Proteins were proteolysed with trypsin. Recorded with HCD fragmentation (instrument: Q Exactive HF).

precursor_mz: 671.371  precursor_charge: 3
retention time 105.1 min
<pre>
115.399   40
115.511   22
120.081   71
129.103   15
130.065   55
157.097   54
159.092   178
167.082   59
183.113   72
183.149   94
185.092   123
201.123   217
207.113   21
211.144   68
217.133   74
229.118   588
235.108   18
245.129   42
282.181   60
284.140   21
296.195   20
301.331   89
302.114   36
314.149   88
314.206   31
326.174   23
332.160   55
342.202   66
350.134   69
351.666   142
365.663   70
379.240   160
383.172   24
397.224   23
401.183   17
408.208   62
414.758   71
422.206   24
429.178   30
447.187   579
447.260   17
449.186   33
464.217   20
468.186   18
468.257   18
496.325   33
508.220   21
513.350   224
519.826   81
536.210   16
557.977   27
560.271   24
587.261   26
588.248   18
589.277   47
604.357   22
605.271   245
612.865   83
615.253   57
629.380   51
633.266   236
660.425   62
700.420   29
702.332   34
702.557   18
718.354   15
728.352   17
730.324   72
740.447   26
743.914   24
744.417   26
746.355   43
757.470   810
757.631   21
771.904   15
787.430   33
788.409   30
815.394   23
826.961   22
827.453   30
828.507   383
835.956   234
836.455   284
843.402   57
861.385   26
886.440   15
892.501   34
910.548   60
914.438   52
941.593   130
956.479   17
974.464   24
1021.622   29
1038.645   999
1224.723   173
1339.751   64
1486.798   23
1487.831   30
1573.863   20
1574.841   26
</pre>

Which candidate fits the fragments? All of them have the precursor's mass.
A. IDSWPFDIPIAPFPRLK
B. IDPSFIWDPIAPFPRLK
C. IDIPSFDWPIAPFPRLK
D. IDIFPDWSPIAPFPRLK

The answer is IDIPSFDWPIAPFPRLK, option C. Count of matched b and y ions: 14 for A, 15 for B, 20 for C and 14 for D.

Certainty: high, 99%
Peak assignments: 120.08 [imm F], 129.10 [y1-H2O], 157.10 [int PS-CO], 159.09 [imm W], 167.08 [int PS-H2O], 183.15 [int IP-CO], 185.09 [int PS], 201.12 [a2], 207.11 [int SF-CO], 211.14 [int IP], 217.13 [int PF-CO], 229.12 [b2], 235.11 [int SF], 245.13 [int PF], 282.18 [int PIA], 284.14 [int WP], 302.11 [int DW], 314.15 [int PSF-H2O], 314.21 [a3], 326.17 [int DIP], 332.16 [int PSF], 342.20 [b3], 350.13 [int SFD], 379.24 [y6++], 397.22 [int WPI], 414.76 [y7++], 447.19 [int PSFD], 468.26 [int WPIA], 496.33 [y4-NH3], 513.35 [y4], 519.83 [y9++], 536.21 [int SFDW], 604.36 [y10-NH3++], 612.87 [y10++], 633.27 [int PSFDW], 660.43 [y5], 730.32 [int PSFDWP], 740.45 [y6-NH3], 743.91 [y12++], 744.42 [y12++ M+1], 757.47 [y6], 787.43 [y13++], 828.51 [y7], 835.96 [y14++], 836.46 [y14++ M+1], 892.50 [y15++], 941.59 [y8], 974.46 [b8], 1021.62 [y9-NH3], 1038.65 [y9], 1224.72 [y10], 1339.75 [y11], 1573.86 [y13]